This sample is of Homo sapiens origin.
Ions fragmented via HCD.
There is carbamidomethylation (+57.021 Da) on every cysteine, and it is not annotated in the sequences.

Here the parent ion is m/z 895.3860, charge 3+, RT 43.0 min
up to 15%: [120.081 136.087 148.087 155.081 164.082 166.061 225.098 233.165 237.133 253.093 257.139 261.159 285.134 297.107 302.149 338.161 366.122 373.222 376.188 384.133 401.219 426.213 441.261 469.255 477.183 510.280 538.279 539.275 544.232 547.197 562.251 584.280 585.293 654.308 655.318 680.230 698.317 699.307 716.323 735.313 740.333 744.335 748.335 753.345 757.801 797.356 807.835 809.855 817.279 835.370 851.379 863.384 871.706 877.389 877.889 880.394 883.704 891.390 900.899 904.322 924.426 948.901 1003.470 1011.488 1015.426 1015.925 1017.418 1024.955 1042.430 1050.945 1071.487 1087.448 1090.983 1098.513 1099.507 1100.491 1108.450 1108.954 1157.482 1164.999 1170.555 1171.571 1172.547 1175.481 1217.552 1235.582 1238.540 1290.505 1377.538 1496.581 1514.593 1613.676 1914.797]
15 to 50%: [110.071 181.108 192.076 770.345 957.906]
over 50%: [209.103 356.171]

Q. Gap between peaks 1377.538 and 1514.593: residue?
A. The match is histidine (H): gap 137.055, residue mass 137.059.

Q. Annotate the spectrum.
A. 110.07: immonium H | 120.08: immonium F | 155.08: internal-PG | 181.11: a2 | 209.10: b2 | 225.10: internal-HS | 233.17: internal-FL-CO | 237.13: internal-VH | 253.09: internal-HD | 257.14: internal-HF-CO | 261.16: internal-FL | 285.13: internal-HF | 297.11: y2 | 302.15: internal-PGF | 338.16: b3-H2O | 356.17: b3 | 376.19: internal-FLD | 384.13: internal-HDM | 401.22: internal-PGFV | 441.26: a4 | 469.26: b4 | 477.18: internal-SHHD | 538.28: internal-PGFVH | 547.20: internal-HDMY | 584.28: b5 | 654.31: b12²⁺ | 655.32: b6 | 680.23: y5 | 757.80: y13²⁺ | 770.35: b7 | 871.71: y23³⁺ | 904.32: y7 | 924.43: b9 | 948.90: y17-H2O²⁺ | 957.91: y17²⁺ | 1015.43: y18²⁺ | 1015.93: y18²⁺+i | 1017.42: y8 | 1050.95: y19²⁺ | 1071.49: b10 | 1108.45: y20²⁺ | 1108.95: y20²⁺+i | 1157.48: y10-H2O | 1165.00: y21²⁺ | 1170.56: b11 | 1175.48: y10 | 1238.54: y22²⁺ | 1290.51: y11 | 1377.54: y12 | 1496.58: y13-H2O | 1514.59: y13 | 1613.68: y14 | 1914.80: y17

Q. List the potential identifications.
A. AHFLDADPGFVHSDGTISHHDMYD, probability 99%